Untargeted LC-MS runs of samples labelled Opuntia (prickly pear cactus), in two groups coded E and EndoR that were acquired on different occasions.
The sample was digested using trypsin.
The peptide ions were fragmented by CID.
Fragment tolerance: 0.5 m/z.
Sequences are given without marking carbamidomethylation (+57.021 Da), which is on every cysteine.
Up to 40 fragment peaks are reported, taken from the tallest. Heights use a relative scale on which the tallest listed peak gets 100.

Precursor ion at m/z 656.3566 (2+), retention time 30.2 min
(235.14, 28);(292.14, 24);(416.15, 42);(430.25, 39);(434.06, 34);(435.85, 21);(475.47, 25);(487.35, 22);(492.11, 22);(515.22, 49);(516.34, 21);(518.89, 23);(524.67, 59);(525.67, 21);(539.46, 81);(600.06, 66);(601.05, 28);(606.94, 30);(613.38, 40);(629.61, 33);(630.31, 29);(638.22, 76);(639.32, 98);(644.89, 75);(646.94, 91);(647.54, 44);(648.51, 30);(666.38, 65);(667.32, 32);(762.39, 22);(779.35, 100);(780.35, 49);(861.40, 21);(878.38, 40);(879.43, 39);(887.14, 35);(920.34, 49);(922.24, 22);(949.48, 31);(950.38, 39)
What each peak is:
666.38  y5
779.35  y6
878.38  y7
949.48  y8
475.47  y8 2+
539.46  y10 2+
235.14  b2
292.14  b3
434.06  b5
762.39  y6-NH3
861.40  y7-NH3
416.15  b5-H2O
646.94  prec-H2O 2+
667.32  y5 13C
780.35  y6 13C
Candidates, best first:
1. SFGAAVIYNNKK	near certain, 99%
Modifications: none | Elemental formula: C60H94N16O17 | Theoretical neutral mass: 1310.6983 Da | Precursor mass error: +0.3 ppm | Intensity explained: 40% | Backbone bonds with an ion: 6 of 11 | Neutral mass: 1310.699 Da